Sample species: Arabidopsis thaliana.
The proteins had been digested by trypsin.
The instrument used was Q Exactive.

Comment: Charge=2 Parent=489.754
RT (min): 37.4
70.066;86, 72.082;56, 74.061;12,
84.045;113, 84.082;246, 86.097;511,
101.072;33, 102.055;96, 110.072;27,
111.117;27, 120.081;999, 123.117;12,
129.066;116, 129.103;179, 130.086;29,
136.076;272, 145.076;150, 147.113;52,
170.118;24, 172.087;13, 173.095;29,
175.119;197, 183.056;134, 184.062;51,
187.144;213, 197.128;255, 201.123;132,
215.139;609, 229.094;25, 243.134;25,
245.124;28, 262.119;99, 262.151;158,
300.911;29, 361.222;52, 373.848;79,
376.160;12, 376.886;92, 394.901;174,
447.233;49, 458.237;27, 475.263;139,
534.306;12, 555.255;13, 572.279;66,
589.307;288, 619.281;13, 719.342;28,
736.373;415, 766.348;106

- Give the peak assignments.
  175.119 y1 +R | 262.151 y2 +S | 361.222 y3 +V | 475.263 y4 +N | 589.307 y5 +N | 736.373 y6 +F | 243.134 b2 +EI | 245.124 y2-NH3 | 458.237 y4-NH3 | 572.279 y5-NH3 | 719.342 y6-NH3 | 102.055 a1 | 215.139 a2 | 229.094 int NN | 262.119 int FN | 376.160 int FNN | 72.082 imm. V | 84.045 imm. E-H2O | 86.097 imm. L/I | 120.081 imm. F

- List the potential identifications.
  - EIFNNVSR, probability 0.99

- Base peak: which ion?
  m/z: 120.081 | Ion: imm. F | Description: the immonium ion of phenylalanine

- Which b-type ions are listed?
  b2.

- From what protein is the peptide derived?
  Ras-related protein RABA5b (RABA5B, Q9SRS5), residues 172 to 179; number of other genes with the same peptide: 1.